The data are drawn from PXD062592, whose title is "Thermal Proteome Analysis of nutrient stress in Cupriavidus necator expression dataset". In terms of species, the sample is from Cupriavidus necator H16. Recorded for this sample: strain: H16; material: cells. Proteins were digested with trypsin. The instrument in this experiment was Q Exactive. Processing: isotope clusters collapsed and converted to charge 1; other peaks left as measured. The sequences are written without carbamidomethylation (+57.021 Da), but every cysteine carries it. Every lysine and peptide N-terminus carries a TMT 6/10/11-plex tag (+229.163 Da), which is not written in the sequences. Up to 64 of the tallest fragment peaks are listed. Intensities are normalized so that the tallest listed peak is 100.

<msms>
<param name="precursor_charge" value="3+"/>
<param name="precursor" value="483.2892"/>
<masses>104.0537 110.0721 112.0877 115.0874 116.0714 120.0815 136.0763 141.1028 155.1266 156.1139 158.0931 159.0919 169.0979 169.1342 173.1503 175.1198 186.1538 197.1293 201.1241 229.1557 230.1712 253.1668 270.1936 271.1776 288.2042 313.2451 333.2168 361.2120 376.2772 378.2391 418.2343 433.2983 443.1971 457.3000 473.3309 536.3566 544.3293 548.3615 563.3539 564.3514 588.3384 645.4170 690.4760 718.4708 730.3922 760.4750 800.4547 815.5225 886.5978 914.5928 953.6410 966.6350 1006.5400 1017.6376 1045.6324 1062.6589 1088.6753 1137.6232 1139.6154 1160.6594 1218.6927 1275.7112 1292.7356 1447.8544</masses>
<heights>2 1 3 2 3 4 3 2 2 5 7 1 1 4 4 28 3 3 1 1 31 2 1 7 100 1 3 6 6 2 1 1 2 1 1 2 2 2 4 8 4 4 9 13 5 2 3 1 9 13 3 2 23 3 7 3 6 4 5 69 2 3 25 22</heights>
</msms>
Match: MKPVMDLR, probability 0.99
Modifications: only the fixed ones | Precursor error: +0.1 ppm | Bond coverage: 7 of 7 | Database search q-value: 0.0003 | Protein match: Dihydrolipoyllysine-residue succinyltransferase component of 2-oxoglutarate dehydrogenase complex (sucB, P52993) | Precursor neutral mass: 1446.846 Da | Peptide ends: one end was not made by the enzyme | Order taken from the database: none
Peak annotations: 175.1198 = y1, 288.2042 = y2, 730.3922 = y6, 544.3293 = y7^2, 361.2120 = b1, 718.4708 = b2, 815.5225 = b3, 914.5928 = b4, 1045.6324 = b5, 1160.6594 = b6, 158.0931 = y1-17, 270.1936 = y2-18, 271.1776 = y2-17, 333.2168 = a1, 690.4760 = a2, 886.5978 = a4, 1017.6376 = a5, 1447.8544 = prec, 169.1342 = int PV-28, 197.1293 = int PV, 443.1971 = int PVMD, 104.0537 = imm. M, 112.0877 = imm. R-17, 230.1712 = cleaved tag